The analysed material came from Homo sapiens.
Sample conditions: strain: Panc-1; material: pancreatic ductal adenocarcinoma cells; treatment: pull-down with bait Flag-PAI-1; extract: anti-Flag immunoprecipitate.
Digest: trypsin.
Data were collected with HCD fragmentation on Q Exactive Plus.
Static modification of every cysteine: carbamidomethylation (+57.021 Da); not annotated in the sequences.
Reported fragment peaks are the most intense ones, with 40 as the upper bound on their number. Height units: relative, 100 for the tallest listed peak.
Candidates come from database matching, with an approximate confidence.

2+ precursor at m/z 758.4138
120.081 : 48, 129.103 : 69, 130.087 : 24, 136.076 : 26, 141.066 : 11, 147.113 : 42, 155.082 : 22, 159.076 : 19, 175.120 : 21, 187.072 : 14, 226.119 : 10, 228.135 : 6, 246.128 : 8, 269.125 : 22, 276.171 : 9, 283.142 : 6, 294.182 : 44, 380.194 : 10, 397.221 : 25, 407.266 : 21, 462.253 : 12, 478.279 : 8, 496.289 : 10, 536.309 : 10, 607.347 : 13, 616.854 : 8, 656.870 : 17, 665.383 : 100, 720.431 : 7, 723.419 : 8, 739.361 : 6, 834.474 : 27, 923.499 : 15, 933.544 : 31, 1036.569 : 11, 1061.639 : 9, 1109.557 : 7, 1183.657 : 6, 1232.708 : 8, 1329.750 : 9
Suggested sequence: GEPGNKVNLAELFK, probability 0.99
PTMs: none
Chemical formula: C68H110N18O21
Error: +2.5 ppm
Backbone bonds with an ion: 11 of 13
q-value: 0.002
Protein match: Peroxiredoxin-5, mitochondrial (PRDX5, P30044)
Position in protein: 70-83
Measured neutral mass: 1514.813 Da
Peptide ends: one end was not made by the enzyme
Order not shown by the fragments: G1-E2, G4-N5
Peak identities:
147.113,y1
294.182,y2
407.266,y3
536.309,y4
607.347,y5
720.431,y6
834.474,y7
933.544,y8
1061.639,y9
1232.708,y11
616.854,y11^2
1329.750,y12
665.383,y12^2
187.072,b2
1109.557,b11
129.103,y1-H2O
130.087,y1-NH3
276.171,y2-H2O
656.870,y12-NH3^2
159.076,a2
155.082,int PG
228.135,int NL
269.125,int PGN
397.221,int PGNK
496.289,int PGNKV
120.081,imm F